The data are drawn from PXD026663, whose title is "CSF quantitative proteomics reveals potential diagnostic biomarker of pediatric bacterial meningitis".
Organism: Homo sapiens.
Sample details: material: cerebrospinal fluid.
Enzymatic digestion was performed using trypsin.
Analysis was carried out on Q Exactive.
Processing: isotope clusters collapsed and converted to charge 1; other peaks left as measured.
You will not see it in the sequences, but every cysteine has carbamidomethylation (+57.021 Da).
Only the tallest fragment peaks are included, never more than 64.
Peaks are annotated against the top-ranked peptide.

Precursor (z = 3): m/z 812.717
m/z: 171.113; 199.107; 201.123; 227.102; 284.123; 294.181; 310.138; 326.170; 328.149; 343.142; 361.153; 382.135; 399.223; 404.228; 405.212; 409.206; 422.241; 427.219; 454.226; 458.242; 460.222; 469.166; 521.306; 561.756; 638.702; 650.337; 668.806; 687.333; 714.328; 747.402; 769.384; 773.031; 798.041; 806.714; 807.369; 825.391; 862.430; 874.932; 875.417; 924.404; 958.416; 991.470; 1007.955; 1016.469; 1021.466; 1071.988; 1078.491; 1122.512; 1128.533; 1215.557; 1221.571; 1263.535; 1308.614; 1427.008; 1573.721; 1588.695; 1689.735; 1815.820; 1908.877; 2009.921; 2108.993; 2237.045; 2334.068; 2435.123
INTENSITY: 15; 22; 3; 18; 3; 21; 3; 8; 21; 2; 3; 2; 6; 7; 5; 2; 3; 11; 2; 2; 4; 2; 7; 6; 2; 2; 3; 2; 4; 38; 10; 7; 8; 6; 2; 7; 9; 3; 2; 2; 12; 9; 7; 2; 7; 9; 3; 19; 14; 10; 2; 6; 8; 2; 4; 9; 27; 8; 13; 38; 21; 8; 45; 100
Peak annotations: 171.113 a2, 199.107 b2, 201.123 internal VT, 227.102 internal PE, 294.181 y2, 310.138 b3-H2O, 326.170 internal PEV, 328.149 b3, 343.142 internal VTC-H2O, 361.153 internal VTC, 382.135 internal HED, 399.223 a4, 404.228 y3-H2O, 405.212 y3-NH3, 409.206 b4-H2O, 422.241 y3, 427.219 b4, 454.226 internal PEVQ, 458.242 internal CVVV, 460.222 internal VTCV, 469.166 internal SHED, 521.306 y4, 714.328 b13-H2O 2+, 747.402 y6, 806.714 parent-H2O 3+, 825.391 y14 2+, 862.430 y7, 874.932 y15 2+, 958.416 b17 2+, 991.470 y8, 1007.955 b18 2+, 1071.988 b19 2+, 1122.512 b10, 1128.533 y9, 1215.557 y10, 1221.571 b11, 1308.614 b12, 1689.735 b15, 1908.877 y16, 2009.921 y17, 2108.993 y18
Top hit: TPEVTCVVVDVSHEDPEVQFK with a sodium ion in place of a proton (+21.982 Da); the site is not settled
ID confidence: 90%
From protein: Immunoglobulin heavy constant gamma 3 (IGHG3, P01860); Location: 186-206; Taxon: Homo sapiens